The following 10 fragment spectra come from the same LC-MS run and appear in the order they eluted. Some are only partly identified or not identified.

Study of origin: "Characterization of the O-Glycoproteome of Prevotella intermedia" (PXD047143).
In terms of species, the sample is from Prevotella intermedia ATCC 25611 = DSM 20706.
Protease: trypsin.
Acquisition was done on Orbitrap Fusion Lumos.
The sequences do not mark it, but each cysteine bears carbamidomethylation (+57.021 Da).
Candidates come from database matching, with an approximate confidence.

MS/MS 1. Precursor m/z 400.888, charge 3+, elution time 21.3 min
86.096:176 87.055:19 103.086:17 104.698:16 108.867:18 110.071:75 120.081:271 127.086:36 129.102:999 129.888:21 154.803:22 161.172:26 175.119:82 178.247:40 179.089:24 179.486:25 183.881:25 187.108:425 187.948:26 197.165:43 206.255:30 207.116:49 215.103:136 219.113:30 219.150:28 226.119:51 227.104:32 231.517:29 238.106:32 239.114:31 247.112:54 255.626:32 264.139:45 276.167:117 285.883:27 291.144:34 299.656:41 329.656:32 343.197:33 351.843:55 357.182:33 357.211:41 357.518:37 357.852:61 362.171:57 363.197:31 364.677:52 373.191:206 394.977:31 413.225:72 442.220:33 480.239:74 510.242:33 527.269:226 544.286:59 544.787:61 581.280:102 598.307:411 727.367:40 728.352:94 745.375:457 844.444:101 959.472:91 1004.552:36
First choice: LKDVFANHTR
Probability correct: 99%
Competing matches: nothing close
Formula: C53H85N17O15 | Matched intensity: 66%
Peak assignments: imm(L/I) at 86.096, imm(N) at 87.055, imm(H) at 110.071, imm(F) at 120.081, y1 at 175.119, internal DV-CO at 187.108, y3^2 at 207.116, internal DV at 215.103, internal FA at 219.113, internal HT at 239.114, y4-NH3^2 at 255.626, y4^2 at 264.139, y2 at 276.167, y5-NH3^2 at 291.144, y5^2 at 299.656, internal KDV at 343.197, b3 at 357.211, internal DVF at 362.171, y6-NH3^2 at 364.677, y6^2 at 373.191, y3 at 413.225, y8^2 at 480.239, y4-NH3 at 510.242, y4 at 527.269, y9^2 at 544.286, y9^2 isotope at 544.787, y5-NH3 at 581.280, y5 at 598.307, y6-H2O at 727.367, y6-NH3 at 728.352, y6 at 745.375, y7 at 844.444, y8 at 959.472

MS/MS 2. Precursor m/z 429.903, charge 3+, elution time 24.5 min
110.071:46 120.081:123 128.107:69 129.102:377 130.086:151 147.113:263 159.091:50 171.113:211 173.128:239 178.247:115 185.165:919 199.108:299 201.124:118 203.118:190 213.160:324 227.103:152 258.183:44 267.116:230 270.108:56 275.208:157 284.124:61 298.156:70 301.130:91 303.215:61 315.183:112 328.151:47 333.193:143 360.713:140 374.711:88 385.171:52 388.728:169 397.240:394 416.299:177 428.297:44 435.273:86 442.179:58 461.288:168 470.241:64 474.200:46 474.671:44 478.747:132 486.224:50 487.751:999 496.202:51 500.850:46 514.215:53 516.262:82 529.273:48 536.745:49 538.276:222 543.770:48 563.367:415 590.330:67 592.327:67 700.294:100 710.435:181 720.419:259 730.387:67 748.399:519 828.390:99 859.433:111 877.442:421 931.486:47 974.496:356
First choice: IVTPEGTEWKK
Probability correct: 99%
Competing matches: nothing close
Formula: C59H94N14O18 | Matched intensity: 64%
Peak assignments: y1-H2O at 129.102, y1-NH3 at 130.086, y1 at 147.113, imm(W) at 159.091, internal TP-CO at 171.113, internal VT-CO at 173.128, a2 at 185.165, internal TP at 199.108, internal VT at 201.124, b2 at 213.160, internal PE at 227.103, y2-NH3 at 258.183, y2 at 275.208, internal PEG at 284.124, internal WK at 315.183, internal TPE at 328.151, internal TPEG at 385.171, y3 at 461.288, internal GTEW at 474.200, y8-H2O^2 at 478.747, y8^2 at 487.751, internal PEGTE at 514.215, y9-H2O^2 at 529.273, y9^2 at 538.276, y4 at 590.330, internal PEGTEW at 700.294, y6-H2O at 730.387, y6 at 748.399, y7-H2O at 859.433, y7 at 877.442, y8 at 974.496

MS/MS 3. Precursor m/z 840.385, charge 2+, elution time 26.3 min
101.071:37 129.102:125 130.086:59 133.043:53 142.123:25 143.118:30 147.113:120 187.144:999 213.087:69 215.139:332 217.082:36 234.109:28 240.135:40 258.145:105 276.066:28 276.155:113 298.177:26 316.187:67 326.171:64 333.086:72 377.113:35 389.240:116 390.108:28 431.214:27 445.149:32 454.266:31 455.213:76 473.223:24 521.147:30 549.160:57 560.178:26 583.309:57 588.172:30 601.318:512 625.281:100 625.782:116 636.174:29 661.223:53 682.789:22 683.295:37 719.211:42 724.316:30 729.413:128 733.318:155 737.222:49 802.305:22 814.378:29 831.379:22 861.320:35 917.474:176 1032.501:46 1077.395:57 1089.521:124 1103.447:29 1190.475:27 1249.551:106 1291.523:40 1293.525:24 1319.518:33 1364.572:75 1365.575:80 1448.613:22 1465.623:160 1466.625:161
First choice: TIADCGDSMKPDIEK
Probability correct: 90%
Competing matches: nothing close
Formula: C68H114N18O27S2 | Matched intensity: 66%
Peak assignments: y1-H2O at 129.102, y1-NH3 at 130.086, imm(C(cam)) at 133.043, y1 at 147.113, a2 at 187.144, internal PD at 213.087, b2 at 215.139, y2-H2O at 258.145, internal DC at 276.066, y2 at 276.155, internal PDI at 326.171, internal DCG at 333.086, y3 at 389.240, internal KPDI at 454.266, internal PDIE at 455.213, y5-H2O at 583.309, y5 at 601.318, y13-H2O^2 at 724.316, y6 at 729.413, y13^2 at 733.318, b8-H2O at 802.305, precursor-H2O^2 at 831.379, b12 at 1291.523, y13-NH3 at 1448.613, y13 at 1465.623, y13 isotope at 1466.625

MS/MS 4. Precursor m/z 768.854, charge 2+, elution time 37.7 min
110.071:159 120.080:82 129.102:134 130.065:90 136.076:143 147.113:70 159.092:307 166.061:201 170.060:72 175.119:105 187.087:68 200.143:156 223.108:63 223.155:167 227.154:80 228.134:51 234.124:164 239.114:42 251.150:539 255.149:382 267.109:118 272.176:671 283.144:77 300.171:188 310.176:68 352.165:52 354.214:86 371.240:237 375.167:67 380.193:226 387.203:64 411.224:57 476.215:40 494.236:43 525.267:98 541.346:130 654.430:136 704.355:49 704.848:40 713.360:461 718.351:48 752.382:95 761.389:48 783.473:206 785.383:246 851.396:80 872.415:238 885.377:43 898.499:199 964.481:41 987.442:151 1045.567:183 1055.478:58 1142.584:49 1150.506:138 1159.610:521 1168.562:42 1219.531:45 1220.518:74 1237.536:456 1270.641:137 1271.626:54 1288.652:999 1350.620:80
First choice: WLSYDSPYNTYK
Probability correct: 99%
Competing matches: nothing close
Formula: C73H97N15O22 | Matched intensity: 33%
Peak assignments: y1-H2O at 129.102, imm(Y) at 136.076, y1 at 147.113, imm(W) at 159.092, a2 at 272.176, b2 at 300.171, y2 at 310.176, internal PYN at 375.167, b3 at 387.203, y3 at 411.224, internal PYNT at 476.215, y4 at 525.267, y6 at 785.383, y7 at 872.415, y8 at 987.442, y9 at 1150.506, y10-H2O at 1219.531, y10-NH3 at 1220.518, y10 at 1237.536, y11 at 1350.620

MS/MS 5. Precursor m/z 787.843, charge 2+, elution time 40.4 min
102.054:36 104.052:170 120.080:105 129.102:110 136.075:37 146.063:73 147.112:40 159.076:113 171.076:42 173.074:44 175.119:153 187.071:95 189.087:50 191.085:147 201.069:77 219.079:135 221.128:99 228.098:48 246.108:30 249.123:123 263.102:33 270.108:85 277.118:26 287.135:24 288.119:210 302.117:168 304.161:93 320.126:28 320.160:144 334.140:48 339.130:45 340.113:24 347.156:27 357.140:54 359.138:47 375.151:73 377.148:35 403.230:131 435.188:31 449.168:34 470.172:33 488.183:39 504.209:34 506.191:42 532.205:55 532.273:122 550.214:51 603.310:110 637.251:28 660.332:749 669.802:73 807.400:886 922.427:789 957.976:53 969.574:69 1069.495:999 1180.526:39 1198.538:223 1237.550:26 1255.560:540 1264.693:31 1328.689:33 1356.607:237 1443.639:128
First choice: MSTGEFDFGAEVER
Probability correct: 99%
Competing matches: nothing close
Formula: C67H99N17O25S | Matched intensity: 87%
Peak assignments: imm(E) at 102.054, imm(M) at 104.052, imm(F) at 120.080, internal TG at 159.076, internal ST-H2O at 171.076, y1 at 175.119, internal GE at 187.071, internal ST at 189.087, a2 at 191.085, b2-H2O at 201.069, b2 at 219.079, internal STG-H2O at 228.098, internal STG at 246.108, internal EF-CO at 249.123, internal FD at 263.102, internal TGE-H2O at 270.108, internal EF at 277.118, y2-NH3 at 287.135, internal TGE at 288.119, b3-H2O at 302.117, y2 at 304.161, b3 at 320.126, internal GEF at 334.140, b4-H2O at 359.138, internal STGE at 375.151, b4 at 377.148, y3 at 403.230, internal TGEF at 435.188, internal GEFD at 449.168, b5-H2O at 488.183, b5 at 506.191, y4 at 532.273, y5 at 603.310, y6 at 660.332, y12-H2O^2 at 669.802, y7 at 807.400, y8 at 922.427, y9 at 1069.495, y10-H2O at 1180.526, y10 at 1198.538, y11-H2O at 1237.550, y11 at 1255.560, y12 at 1356.607, y13 at 1443.639

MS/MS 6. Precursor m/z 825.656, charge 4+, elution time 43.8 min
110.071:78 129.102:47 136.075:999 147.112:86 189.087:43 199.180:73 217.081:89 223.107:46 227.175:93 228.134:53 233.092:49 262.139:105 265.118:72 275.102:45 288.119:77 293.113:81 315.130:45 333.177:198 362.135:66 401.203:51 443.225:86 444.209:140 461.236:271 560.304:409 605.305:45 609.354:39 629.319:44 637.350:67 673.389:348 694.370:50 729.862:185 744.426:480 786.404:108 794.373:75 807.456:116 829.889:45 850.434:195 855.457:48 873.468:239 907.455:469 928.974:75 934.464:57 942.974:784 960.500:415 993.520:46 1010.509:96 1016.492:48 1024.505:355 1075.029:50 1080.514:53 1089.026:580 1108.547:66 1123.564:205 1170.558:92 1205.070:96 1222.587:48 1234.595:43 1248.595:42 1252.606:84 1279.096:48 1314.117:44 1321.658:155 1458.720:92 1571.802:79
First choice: LLICHGIADDNVHIQNAYEYSEALVQADK
Probability correct: 99%
Competing matches: nothing close
Formula: C144H223N39O48S | Matched intensity: 93%
Peak assignments: imm(H) at 110.071, y1-H2O at 129.102, imm(Y) at 136.075, y1 at 147.112, internal SE-CO at 189.087, a2 at 199.180, internal SE at 217.081, b2 at 227.175, internal VQ at 228.134, y2 at 262.139, internal YE-CO at 265.118, internal YE-H2O at 275.102, internal SEA at 288.119, internal YE at 293.113, internal QAD at 315.130, y3 at 333.177, internal SEAL at 401.203, y4-H2O at 443.225, y4-NH3 at 444.209, y4 at 461.236, y5 at 560.304, b16^3 at 605.305, a5 at 609.354, b5 at 637.350, y6 at 673.389, b6 at 694.370, b13^2 at 729.862, y7 at 744.426, b14^2 at 786.404, b7 at 807.456, b15^2 at 850.434, y8-H2O at 855.457, y8 at 873.468, b16^2 at 907.455, b17-NH3^2 at 934.464, b17^2 at 942.974, y9 at 960.500, b9 at 993.520, b18^2 at 1024.505, b19-NH3^2 at 1080.514, b19^2 at 1089.026, b10 at 1108.547, y10 at 1123.564, b20^2 at 1170.558, b21-H2O^2 at 1205.070, b11 at 1222.587, y11-H2O at 1234.595, y11 at 1252.606, b23^2 at 1314.117, b12 at 1321.658, b13 at 1458.720, b14 at 1571.802

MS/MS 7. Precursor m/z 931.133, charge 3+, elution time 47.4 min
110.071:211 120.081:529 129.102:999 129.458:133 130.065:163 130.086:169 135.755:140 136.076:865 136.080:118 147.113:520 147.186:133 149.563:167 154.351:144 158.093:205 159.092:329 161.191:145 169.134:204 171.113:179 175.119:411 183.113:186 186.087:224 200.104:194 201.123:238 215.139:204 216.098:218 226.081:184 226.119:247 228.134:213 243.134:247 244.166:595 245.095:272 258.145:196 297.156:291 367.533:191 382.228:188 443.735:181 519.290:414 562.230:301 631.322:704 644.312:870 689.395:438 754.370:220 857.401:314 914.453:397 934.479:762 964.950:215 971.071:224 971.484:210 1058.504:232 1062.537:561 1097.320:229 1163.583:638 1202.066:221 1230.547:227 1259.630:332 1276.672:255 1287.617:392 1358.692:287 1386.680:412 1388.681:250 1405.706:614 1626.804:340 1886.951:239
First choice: REMITPWSTNAVEITQNMGISGISR
Probability correct: 90%
Competing matches: nothing close
Formula: C118H195N35O39S2 | Matched intensity: 42%
Peak assignments: y1-NH3 at 158.093, imm(W) at 159.092, y1 at 175.119, internal GIS at 258.145, y5 at 519.290, b5 at 631.322, b11^2 at 644.312, y7 at 689.395, b7 at 914.453, y9 at 934.479, y10 at 1062.537, y11 at 1163.583, a11 at 1259.630, y12 at 1276.672, b11 at 1287.617, a12 at 1358.692, b12 at 1386.680, y13-NH3 at 1388.681, y13 at 1405.706

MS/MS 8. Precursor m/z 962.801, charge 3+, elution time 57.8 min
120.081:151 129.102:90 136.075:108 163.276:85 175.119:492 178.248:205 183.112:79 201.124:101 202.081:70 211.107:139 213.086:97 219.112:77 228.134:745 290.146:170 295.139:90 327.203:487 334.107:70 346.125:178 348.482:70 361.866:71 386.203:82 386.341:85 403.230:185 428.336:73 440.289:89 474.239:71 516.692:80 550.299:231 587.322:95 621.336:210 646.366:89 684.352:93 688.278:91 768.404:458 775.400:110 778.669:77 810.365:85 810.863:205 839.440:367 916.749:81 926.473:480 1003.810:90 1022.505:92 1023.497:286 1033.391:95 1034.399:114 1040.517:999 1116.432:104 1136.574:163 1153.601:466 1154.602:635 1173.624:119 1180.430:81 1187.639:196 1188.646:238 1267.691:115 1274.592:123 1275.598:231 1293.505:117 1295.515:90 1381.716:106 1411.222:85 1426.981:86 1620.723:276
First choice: LNVLM[+15.9949]GEKDEETEDILNSAFAFLDR at M+1
Probability correct: 90%
Competing matches: nothing close
Formula: C125H197N31O45S | Matched intensity: 70%
Peak assignments: imm(F) at 120.081, y1 at 175.119, internal NS at 202.081, b2-NH3 at 211.107, internal AF at 219.112, b2 at 228.134, y2 at 290.146, b3 at 327.203, internal M[+15.9949]GE at 334.107, internal TED at 346.125, y3-NH3 at 386.203, y3 at 403.230, b4 at 440.289, internal NVLM[+15.9949] at 474.239, y4 at 550.299, b5 at 587.322, y5 at 621.336, y6 at 768.404, b14^2 at 810.365, b14^2 isotope at 810.863, y7 at 839.440, y8 at 926.473, y9-H2O at 1022.505, y9-NH3 at 1023.497, y9 at 1040.517, y10-NH3 at 1136.574, y10 at 1153.601, y10 isotope at 1154.602, b11 at 1274.592, b11 isotope at 1275.598, y12 at 1381.716

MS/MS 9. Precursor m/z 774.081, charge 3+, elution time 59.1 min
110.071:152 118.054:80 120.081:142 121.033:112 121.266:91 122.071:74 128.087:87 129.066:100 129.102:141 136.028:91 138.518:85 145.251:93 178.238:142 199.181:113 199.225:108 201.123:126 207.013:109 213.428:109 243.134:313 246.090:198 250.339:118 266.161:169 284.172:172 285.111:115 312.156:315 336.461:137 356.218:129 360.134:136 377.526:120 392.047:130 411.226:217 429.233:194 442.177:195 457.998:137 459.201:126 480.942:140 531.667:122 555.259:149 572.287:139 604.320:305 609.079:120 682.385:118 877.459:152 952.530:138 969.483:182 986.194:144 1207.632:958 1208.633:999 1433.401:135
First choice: GGMNVILEISVPDVVDVLADHK
Probability correct: 90%
Competing matches: nothing close
Formula: C102H170N26O33S | Matched intensity: 55%
Peak assignments: imm(H) at 110.071, y1-H2O at 129.102, b3 at 246.090, y2-H2O at 266.161, y2 at 284.172, internal VPD at 312.156, internal ILE at 356.218, b4 at 360.134, internal VPDV at 411.226, internal EISV at 429.233, b5-NH3 at 442.177, b5 at 459.201, b6-NH3 at 555.259, b6 at 572.287, y11^2 at 604.320, y6 at 682.385, y11 at 1207.632, y11 isotope at 1208.633

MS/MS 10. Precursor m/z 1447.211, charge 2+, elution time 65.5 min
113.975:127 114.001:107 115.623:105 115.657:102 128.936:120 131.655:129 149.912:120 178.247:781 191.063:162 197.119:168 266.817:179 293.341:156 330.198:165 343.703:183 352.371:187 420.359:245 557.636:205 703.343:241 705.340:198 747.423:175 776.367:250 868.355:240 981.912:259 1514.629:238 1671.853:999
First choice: IPSYNQLFSGDPVWATLEVAGLGMDGR
Probability correct: 60%
Competing matches: nothing close
Peak assignments: b6 at 703.343, y7 at 705.340, y8 at 776.367, y16 at 1671.853